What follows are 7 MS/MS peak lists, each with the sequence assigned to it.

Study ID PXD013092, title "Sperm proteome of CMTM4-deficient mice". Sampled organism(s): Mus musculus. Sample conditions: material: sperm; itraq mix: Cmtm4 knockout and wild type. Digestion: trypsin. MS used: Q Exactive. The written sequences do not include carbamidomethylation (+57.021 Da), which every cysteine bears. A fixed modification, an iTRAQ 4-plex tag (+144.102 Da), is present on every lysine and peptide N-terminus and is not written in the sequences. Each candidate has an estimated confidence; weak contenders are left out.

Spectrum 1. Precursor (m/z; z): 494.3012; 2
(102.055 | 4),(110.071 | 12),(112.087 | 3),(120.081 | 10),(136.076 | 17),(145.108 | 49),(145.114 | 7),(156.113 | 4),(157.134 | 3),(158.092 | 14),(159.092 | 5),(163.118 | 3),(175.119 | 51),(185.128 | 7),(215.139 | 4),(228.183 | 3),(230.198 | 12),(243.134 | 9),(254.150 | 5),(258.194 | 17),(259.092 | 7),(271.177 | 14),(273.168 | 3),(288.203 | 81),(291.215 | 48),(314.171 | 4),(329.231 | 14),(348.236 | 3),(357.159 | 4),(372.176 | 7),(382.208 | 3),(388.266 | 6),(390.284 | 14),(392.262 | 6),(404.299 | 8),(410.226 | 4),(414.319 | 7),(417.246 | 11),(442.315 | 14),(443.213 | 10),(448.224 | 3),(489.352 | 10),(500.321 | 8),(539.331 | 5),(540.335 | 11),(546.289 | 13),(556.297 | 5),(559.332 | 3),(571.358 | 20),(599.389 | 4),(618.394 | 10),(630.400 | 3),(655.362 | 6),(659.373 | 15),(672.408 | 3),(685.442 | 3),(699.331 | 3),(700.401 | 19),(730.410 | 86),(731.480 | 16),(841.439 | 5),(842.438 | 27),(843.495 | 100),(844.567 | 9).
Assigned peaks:
mz,ion
175.119,y1
288.203,y2
417.246,y3
546.289,y4
659.373,y5
730.410,y6
258.194,b1
329.231,b2
442.315,b3
571.358,b4
700.401,b5
158.092,y1-NH3
271.177,y2-NH3
230.198,a1
414.319,a3
672.408,a5
157.134,int. AI-CO
185.128,int. AI
215.139,int. IE-CO
243.134,int. IE
259.092,int. EE
314.171,int. AIE
372.176,int. IEE
443.213,int. AIEE
102.055,imm E
112.087,imm R-NH3
145.108,whole tag
Peptide: IAIEEIR (prob. 0.95); LALEELR (prob. 0.05)
Modified residues: only the fixed ones; Theoretical neutral mass: 986.5882 Da; Error: -0.4 ppm; Bonds covered: 6 of 6

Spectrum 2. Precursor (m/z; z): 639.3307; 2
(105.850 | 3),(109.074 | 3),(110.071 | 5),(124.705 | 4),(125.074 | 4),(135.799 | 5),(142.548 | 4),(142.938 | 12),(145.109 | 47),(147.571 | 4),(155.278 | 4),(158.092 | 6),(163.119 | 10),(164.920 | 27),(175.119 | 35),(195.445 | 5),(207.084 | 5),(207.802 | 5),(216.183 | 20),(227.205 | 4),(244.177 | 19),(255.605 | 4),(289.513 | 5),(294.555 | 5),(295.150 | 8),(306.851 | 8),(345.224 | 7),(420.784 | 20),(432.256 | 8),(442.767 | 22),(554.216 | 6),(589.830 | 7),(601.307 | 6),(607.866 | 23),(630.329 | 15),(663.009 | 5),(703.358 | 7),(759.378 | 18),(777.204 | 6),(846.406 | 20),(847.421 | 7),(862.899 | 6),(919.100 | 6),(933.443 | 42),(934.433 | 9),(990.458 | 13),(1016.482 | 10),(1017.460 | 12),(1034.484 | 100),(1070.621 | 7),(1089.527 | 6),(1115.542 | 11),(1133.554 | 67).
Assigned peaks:
mz,ion
175.119,y1
601.307,y5
759.378,y7
846.406,y8
933.443,y9
1034.484,y10
244.177,b1
345.224,b2
432.256,b3
158.092,y1-NH3
295.150,y2-NH3
1016.482,y10-H2O
1017.460,y10-NH3
847.421,b8-H2O
216.183,a1
630.329,parent-H2O 2+
110.071,imm H
145.109,whole tag
Peptide: VTSSGTSTTHR (prob. 0.99)
Modified residues: only the fixed ones; Theoretical neutral mass: 1276.6493 Da; Error: -1.9 ppm; Bonds covered: 6 of 10

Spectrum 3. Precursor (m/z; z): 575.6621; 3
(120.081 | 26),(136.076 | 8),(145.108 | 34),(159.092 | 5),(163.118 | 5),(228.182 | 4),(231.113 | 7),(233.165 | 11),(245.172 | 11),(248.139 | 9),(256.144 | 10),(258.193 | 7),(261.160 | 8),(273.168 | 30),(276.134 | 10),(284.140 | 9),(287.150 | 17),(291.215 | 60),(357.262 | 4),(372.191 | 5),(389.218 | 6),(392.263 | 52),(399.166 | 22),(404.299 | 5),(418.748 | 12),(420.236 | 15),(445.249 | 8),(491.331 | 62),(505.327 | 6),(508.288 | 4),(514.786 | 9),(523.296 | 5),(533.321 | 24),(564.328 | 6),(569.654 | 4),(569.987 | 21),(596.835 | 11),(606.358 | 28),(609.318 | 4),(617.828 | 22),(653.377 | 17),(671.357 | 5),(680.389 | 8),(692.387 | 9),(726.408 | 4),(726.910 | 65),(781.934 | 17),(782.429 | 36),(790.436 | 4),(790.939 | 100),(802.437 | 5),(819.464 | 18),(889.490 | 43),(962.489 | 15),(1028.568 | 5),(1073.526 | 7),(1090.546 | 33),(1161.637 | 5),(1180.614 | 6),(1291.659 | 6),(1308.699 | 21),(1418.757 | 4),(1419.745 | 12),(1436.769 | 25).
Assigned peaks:
mz,ion
291.215,y1
392.263,y2
491.331,y3
606.358,y4
889.490,y6
445.249,y6 2+
523.296,y7 2+
596.835,y8 2+
653.377,y9 2+
726.910,y10 2+
273.168,b1
420.236,b2
533.321,b3
680.389,b4
418.748,b5 2+
617.828,b8 2+
1028.568,y7-NH3
514.786,y7-NH3 2+
819.464,b5-NH3
609.318,b8-NH3 2+
245.172,a1
505.327,a3
569.654,parent-H2O 3+
569.987,parent-NH3 3+
233.165,int. FL-CO
256.144,int. PW-CO
261.160,int. FL
284.140,int. PW
399.166,int. PWD
564.328,int. FLFR
120.081,imm F
159.092,imm W
145.108,whole tag
Peptide: QFLFRPWDVTK (prob. 0.99)
Modified residues: only the fixed ones; Theoretical neutral mass: 1723.9653 Da; Error: -0.5 ppm; Bonds covered: 9 of 10; Source protein: Ubiquitin-like modifier-activating enzyme 1 (Uba1, Q02053); Location: 516-526; Organism: Mus musculus

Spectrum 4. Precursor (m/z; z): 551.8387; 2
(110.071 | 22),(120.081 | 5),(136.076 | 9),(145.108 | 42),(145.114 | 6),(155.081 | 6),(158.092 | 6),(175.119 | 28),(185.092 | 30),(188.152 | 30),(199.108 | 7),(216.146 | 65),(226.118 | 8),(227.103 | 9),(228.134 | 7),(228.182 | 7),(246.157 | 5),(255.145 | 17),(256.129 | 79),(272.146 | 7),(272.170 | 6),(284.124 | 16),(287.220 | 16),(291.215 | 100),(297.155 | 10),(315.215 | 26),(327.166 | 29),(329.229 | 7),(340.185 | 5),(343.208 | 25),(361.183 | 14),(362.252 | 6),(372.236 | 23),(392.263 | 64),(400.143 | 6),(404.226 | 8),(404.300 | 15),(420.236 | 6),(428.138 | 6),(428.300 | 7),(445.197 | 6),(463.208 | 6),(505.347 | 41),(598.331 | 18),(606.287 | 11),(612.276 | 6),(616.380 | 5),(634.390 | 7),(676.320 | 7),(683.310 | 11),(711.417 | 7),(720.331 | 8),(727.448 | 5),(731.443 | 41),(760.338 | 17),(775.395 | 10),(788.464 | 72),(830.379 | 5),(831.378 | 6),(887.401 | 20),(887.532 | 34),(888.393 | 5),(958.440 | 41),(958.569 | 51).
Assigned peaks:
mz,ion
291.215,y1
392.263,y2
505.347,y3
634.390,y4
731.443,y5
788.464,y6
887.532,y7
216.146,b1
315.215,b2
372.236,b3
598.331,b5
711.417,b6
616.380,y4-H2O
188.152,a1
287.220,a2
155.081,int. GP
199.108,int. PE-CO
227.103,int. PE
284.124,int. GPE
340.185,int. PEI
145.108,whole tag
Peptide: AVGPEITK (prob. 0.99)
Modified residues: only the fixed ones; Theoretical neutral mass: 1101.6637 Da; Error: -0.8 ppm; Bonds covered: 7 of 7; Source protein: Serine/threonine-protein phosphatase 2A 65 kDa regulatory subunit A alpha isoform (Ppp2r1a, Q76MZ3); Location: 273-280; Organism: Mus musculus

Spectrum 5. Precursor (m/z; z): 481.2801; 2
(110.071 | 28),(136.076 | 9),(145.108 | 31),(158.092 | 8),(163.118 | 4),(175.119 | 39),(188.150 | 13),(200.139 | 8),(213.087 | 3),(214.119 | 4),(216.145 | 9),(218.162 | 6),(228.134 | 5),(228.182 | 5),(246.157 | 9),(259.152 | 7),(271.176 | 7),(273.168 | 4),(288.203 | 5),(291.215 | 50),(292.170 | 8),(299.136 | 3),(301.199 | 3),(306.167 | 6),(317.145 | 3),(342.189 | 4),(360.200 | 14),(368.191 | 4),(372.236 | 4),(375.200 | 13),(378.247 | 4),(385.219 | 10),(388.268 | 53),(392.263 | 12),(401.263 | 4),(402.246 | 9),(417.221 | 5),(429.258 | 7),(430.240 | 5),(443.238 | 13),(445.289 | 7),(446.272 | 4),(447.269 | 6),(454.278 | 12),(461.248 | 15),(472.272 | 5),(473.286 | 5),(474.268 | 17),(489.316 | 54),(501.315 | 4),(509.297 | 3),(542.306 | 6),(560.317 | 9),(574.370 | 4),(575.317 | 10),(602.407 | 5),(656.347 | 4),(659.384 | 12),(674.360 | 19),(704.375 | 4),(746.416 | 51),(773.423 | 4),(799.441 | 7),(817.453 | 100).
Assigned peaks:
mz,ion
175.119,y1
288.203,y2
402.246,y3
501.315,y4
659.384,y6
746.416,y7
216.145,b1
360.200,b3
461.248,b4
560.317,b5
674.360,b6
158.092,y1-NH3
271.176,y2-NH3
385.219,y3-NH3
342.189,b3-H2O
443.238,b4-H2O
542.306,b5-H2O
656.347,b6-H2O
188.150,a1
472.272,parent-H2O 2+
145.108,whole tag
Peptide: ASGTVNIR (prob. 0.99)
Modified residues: only the fixed ones; Theoretical neutral mass: 960.5474 Da; Error: -1.9 ppm; Bonds covered: 7 of 7; Source protein: Threonine--tRNA ligase 1, cytoplasmic (Tars1, Q9D0R2); Location: 681-688; Organism: Mus musculus

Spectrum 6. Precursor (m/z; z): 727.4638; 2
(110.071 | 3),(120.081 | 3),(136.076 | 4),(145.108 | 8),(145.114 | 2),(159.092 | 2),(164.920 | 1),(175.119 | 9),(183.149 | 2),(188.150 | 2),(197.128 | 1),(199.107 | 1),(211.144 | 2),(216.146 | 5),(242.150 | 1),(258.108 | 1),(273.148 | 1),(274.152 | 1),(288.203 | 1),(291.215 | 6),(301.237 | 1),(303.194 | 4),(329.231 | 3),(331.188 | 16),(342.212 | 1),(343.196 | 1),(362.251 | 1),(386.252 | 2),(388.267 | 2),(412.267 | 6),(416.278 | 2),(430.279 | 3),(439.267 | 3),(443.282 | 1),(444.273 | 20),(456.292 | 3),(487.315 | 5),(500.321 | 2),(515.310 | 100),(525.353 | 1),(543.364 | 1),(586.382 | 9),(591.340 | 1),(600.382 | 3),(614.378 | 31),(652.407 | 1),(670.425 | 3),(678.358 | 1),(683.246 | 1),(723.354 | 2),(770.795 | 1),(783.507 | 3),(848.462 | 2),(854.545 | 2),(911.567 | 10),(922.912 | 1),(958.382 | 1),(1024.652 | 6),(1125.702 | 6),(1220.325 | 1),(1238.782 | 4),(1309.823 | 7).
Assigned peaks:
mz,ion
175.119,y1
456.292,y4
670.425,y6
783.507,y7
854.545,y8
911.567,y9
1024.652,y10
1125.702,y11
1238.782,y12
216.146,b1
329.231,b2
430.279,b3
543.364,b4
600.382,b5
342.212,y3-NH3
439.267,y4-NH3
652.407,y6-H2O
412.267,b3-H2O
525.353,b4-H2O
188.150,a1
301.237,a2
242.150,int. LGA
343.196,int. TLGA
145.108,whole tag
Peptide: ALTLGALTLPLAR (prob. 0.99)
Modified residues: only the fixed ones; Theoretical neutral mass: 1452.9150 Da; Error: -1.3 ppm; Bonds covered: 9 of 12; Source protein: Extended synaptotagmin-1 (Esyt1, Q3U7R1); Location: 541-553; Organism: Mus musculus

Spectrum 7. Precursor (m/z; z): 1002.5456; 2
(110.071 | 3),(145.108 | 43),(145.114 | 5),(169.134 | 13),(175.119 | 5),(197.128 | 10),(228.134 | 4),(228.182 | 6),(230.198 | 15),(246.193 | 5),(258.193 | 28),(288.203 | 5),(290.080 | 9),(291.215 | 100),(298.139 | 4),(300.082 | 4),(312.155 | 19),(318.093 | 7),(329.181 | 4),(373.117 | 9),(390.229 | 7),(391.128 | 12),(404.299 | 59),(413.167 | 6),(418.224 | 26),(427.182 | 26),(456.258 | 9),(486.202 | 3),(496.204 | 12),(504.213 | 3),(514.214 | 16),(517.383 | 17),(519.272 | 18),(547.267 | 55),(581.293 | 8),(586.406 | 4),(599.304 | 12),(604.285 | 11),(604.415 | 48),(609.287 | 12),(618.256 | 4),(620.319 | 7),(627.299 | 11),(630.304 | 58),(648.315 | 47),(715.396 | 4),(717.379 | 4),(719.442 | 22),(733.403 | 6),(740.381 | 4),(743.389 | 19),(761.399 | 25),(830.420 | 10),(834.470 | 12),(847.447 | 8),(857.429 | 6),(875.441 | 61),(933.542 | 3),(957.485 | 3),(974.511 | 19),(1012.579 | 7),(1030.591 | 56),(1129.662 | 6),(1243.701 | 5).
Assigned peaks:
mz,ion
291.215,y1
404.299,y2
517.383,y3
604.415,y4
719.442,y5
834.470,y6
933.542,y7
1030.591,y8
1129.662,y9
1243.701,y10
258.193,b1
418.224,b2
547.267,b3
648.315,b4
761.399,b5
875.441,b6
974.511,b7
586.406,y4-H2O
1012.579,y8-H2O
630.304,b4-H2O
743.389,b5-H2O
857.429,b6-H2O
957.485,b7-NH3
230.198,a1
390.229,a2
519.272,a3
620.319,a4
733.403,a5
847.447,a6
169.134,int. VP-CO
197.128,int. VP
228.134,int. LN
290.080,int. CE
300.082,int. DDS-H2O
312.155,int. PVD
318.093,int. DDS
329.181,int. TLN
373.117,int. CET-H2O
391.128,int. CET
427.182,int. PVDD
504.213,int. CETL
514.214,int. PVDDS
627.299,int. PVDDSL
145.108,whole tag
Peptide: ICETLNVPVDDSLIK (prob. 0.99)
Modified residues: only the fixed ones; Theoretical neutral mass: 2003.0853 Da; Error: -4.3 ppm; Bonds covered: 14 of 14; Source protein: EF-hand domain-containing protein 1 (Efhc1, Q9D9T8); Location: 610-624; Organism: Mus musculus